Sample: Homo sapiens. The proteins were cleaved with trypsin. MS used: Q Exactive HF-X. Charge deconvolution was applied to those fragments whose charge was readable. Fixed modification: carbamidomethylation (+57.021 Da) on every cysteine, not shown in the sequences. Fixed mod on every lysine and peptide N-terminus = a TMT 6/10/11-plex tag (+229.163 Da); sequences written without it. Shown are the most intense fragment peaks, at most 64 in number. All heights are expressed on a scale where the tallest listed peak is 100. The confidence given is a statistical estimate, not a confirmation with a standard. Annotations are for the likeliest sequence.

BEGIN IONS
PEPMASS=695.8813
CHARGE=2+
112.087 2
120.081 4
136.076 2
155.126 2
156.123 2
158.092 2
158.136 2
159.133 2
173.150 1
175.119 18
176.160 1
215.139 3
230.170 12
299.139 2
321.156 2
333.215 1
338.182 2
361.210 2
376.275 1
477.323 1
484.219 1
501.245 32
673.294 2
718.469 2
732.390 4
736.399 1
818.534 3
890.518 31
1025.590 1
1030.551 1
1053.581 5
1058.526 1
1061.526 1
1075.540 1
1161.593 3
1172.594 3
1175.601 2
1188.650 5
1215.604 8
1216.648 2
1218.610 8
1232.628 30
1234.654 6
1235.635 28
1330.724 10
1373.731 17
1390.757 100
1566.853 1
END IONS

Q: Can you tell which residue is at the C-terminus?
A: Arginine, written R.

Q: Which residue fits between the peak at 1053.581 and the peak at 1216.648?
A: Spacing 163.067 -> tyrosine (Y), residue mass 163.063.

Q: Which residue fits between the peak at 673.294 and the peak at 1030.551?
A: It works out to 357.257, which fits lysine (K) with a TMT 6/10/11-plex tag (residue mass 357.258).

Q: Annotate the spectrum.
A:
1390.757	p
501.245	y3
890.518	b4
175.119	y1
230.170	whole tag
1188.650	a6
1053.581	b5
1216.648	b6
338.182	y2
136.076	Imm-Y
321.156	y2-NH3
673.294	y5
112.087	Imm-R-NH3
361.210	b1
718.469	b2
158.092	y1-NH3
1030.551	y6
333.215	a1
1025.590	a5
484.219	y3-NH3

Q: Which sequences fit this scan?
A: MKGDYYR
Reliability: high, 99%
Other candidates: none in contention

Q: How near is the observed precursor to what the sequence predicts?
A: Calculated m/z 695.8813 implies an error of 0.0 ppm.

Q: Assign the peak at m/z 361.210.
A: m/z 361.210: b1, the first residue (M), charge 1+.

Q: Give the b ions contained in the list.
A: b1, b2, b4, b5 and b6.